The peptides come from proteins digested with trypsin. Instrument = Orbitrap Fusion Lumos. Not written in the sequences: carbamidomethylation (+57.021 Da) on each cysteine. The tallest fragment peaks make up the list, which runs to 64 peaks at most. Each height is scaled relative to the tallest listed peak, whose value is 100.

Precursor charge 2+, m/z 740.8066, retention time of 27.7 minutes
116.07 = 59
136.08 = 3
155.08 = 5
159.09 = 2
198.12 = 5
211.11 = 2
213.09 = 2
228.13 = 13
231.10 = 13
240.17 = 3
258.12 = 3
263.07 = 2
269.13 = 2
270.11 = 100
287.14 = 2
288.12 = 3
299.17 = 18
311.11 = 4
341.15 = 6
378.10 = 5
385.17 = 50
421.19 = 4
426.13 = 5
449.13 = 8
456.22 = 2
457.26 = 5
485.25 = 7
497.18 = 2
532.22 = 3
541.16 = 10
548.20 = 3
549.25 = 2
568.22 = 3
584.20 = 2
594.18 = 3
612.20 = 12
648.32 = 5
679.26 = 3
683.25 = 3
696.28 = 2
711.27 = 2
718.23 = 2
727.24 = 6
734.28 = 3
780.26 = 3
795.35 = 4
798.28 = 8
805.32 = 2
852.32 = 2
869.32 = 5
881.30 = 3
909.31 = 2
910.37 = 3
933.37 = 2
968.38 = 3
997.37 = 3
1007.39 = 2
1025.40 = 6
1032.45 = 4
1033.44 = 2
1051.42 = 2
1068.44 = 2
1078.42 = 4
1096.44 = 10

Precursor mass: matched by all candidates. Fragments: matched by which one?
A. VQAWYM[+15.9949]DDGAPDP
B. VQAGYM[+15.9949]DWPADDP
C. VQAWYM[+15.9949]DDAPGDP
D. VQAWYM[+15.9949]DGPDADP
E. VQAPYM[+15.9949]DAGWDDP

Selected: C, VQAWYM[+15.9949]DDAPGDP. Ion matches (b and y): 10 for A, 4 for B, 13 for C, 8 for D and 4 for E.

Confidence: firm, 99%
Labelled peaks:
270.11: y3-H2O
116.07: y1
385.17: y4
299.17: b3
231.10: y2
228.13: b2
541.16: int(YM[+15.9949]DD)
1096.44: b9
449.13: int(M[+15.9949]DDA)
485.25: b4
341.15: int(DAPG)
1025.40: b8
457.26: a4
155.08: int(PG)
378.10: int(M[+15.9949]DD)
648.32: b5
426.13: int(YM[+15.9949]D)
1032.45: b9-CH4SO
311.11: int(YM[+15.9949])
1078.42: b9-H2O
795.35: b6
421.19: int(AWY)
288.12: y3
258.12: int(AW)
136.08: imm(Y)
910.37: b7
568.22: int(AWYM[+15.9949])
1007.39: b8-H2O
1068.44: a9
213.09: y2-H2O
211.11: b2-NH3
456.22: y5
159.09: imm(W)
263.07: int(M[+15.9949]D)